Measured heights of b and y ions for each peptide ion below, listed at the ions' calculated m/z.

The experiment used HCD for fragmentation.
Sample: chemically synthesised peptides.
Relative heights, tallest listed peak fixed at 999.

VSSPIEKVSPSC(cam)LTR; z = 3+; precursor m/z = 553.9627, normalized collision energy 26
- 175.119 16 = y1
- 187.108 196 = b2
- 274.140 16 = b3
- 275.144 15 = y4++
- 276.167 9 = y2
- 367.187 190 = y6++
- 371.211 9 = b7++
- 389.251 39 = y3
- 410.703 55 = y7++
- 464.261 7 = b9++
- 524.284 65 = y9++
- 549.281 51 = y4
- 588.806 170 = y10++
- 613.319 8 = b6
- 636.313 69 = y5
- 636.319 69 = b12++
- 645.348 256 = y11++
- 692.861 41 = b13++
- 693.874 999 = y12++
- 733.366 276 = y6
- 737.390 864 = y13++
- 741.414 78 = b7
- 780.906 776 = y14++
- 820.398 220 = y7
- 840.483 28 = b8
- 919.467 119 = y8
- 927.515 36 = b9
- 1047.562 43 = y9
- 1176.604 25 = y10

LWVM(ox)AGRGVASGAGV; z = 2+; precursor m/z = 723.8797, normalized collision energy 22
- 118.086 23 = y1
- 175.108 180 = y2
- 246.145 118 = y3
- 300.171 525 = b2
- 303.166 236 = y4
- 390.198 502 = y5
- 399.239 162 = b3
- 444.231 8 = b8++
- 461.235 469 = y6
- 493.766 45 = b9++
- 524.764 16 = y12++
- 529.284 90 = b10++
- 546.274 124 = b4
- 560.304 18 = y7
- 572.800 116 = b11++
- 574.298 340 = y13++
- 601.311 332 = b12++
- 617.312 169 = b5
- 617.325 169 = y8
- 636.830 999 = b13++
- 665.340 599 = b14++
- 667.338 108 = y14++
- 674.333 53 = b6
- 773.426 43 = y9
- 830.434 261 = b7
- 830.448 261 = y10
- 887.456 27 = b8
- 901.485 158 = y11
- 986.524 500 = b9
- 1048.520 269 = y12
- 1057.561 469 = b10
- 1144.593 239 = b11
- 1147.589 304 = y13
- 1201.615 90 = b12
- 1272.652 64 = b13
- 1329.673 18 = b14

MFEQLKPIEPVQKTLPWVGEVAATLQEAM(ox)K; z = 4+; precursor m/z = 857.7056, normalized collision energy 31
- 147.113 280 = y1
- 279.116 255 = b2
- 294.148 292 = y2
- 365.185 318 = y3
- 408.159 132 = b3
- 454.231 104 = y8++
- 494.228 389 = y4
- 536.217 344 = b4
- 622.286 563 = y5
- 649.301 639 = b5
- 689.376 117 = b17+++
- 735.371 581 = y6
- 777.396 169 = b6
- 784.420 94 = b20+++
- 817.443 127 = b21+++
- 836.418 917 = y7
- 884.475 99 = y24+++
- 891.995 181 = b15++
- 907.455 999 = y8
- 978.492 882 = y9
- 987.533 141 = b8
- 1007.555 83 = y27+++
- 1033.561 644 = b17++
- 1077.561 171 = y10
- 1083.095 133 = b18++
- 1116.576 666 = b9
- 1176.127 417 = b20++
- 1263.625 133 = y12
- 1312.697 175 = b11

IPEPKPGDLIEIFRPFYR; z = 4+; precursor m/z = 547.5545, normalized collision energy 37
- 175.119 76 = y1
- 211.144 30 = b2
- 443.240 25 = y6++
- 499.782 32 = y7++
- 541.628 48 = y13+++
- 564.303 103 = y8++
- 582.303 74 = y4
- 584.326 30 = y14+++
- 617.345 30 = b16+++
- 620.846 98 = y9++
- 677.388 135 = y10++
- 734.901 39 = y11++
- 763.412 161 = y12++
- 811.938 999 = y13++
- 875.986 98 = y14++
- 924.512 149 = y15++
- 925.514 76 = b16++